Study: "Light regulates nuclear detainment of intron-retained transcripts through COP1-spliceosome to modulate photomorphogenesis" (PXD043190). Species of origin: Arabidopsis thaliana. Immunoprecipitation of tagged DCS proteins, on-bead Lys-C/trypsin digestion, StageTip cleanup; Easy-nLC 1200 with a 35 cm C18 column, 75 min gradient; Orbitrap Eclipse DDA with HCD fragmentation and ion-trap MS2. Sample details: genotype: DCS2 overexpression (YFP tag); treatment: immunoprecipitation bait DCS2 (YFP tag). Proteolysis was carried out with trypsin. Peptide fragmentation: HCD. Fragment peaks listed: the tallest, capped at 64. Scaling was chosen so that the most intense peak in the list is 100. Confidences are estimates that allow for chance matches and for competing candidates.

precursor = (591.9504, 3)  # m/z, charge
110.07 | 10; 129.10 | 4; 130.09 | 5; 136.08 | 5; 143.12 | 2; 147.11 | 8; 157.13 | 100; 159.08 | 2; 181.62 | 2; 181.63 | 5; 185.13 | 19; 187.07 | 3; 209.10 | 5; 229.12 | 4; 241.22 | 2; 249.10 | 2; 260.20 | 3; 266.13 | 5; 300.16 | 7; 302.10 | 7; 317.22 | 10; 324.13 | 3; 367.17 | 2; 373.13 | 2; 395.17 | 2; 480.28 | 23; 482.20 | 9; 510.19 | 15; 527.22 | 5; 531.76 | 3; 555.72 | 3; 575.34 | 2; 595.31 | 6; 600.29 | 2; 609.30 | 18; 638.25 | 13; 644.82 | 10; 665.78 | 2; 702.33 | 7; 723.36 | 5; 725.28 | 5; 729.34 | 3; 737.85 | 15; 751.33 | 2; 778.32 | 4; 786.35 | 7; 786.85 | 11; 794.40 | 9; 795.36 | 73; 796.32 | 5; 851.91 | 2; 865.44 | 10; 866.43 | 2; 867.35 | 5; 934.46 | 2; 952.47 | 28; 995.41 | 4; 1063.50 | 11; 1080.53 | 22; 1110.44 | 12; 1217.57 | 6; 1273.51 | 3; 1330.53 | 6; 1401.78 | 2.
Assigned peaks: {"110.07": "imm(H)", "129.10": "y1-18", "130.09": "y1-17", "136.08": "imm(Y)", "147.11": "y1", "157.13": "a2", "159.08": "internal-SA", "185.13": "b2", "187.07": "internal-DA", "209.10": "internal-AH", "229.12": "internal-ID", "260.20": "y2", "266.13": "internal-HQ", "300.16": "b3", "302.10": "internal-DAD", "317.22": "y3", "324.13": "internal-DAH", "373.13": "internal-DADA", "395.17": "internal-ADAH", "480.28": "y4", "531.76": "y10-18^2", "595.31": "y5", "600.29": "y11-18^2", "609.30": "y11^2", "644.82": "y12^2", "702.33": "y13^2", "723.36": "y6", "729.34": "y14-17^2", "737.85": "y14^2", "786.35": "y15-18^2", "786.85": "y15-17^2", "794.40": "y7", "795.36": "y15^2", "851.91": "y16^2", "865.44": "y8", "934.46": "y9-18", "952.47": "y9", "1063.50": "y10-17", "1080.53": "y10"}
Leading candidate: AIDADAHQSAAQDYGIK (confidence 0.99)
Calculated monoisotopic mass: 1772.8329 Da; Error: -2.0 ppm; Intensity explained: 80%; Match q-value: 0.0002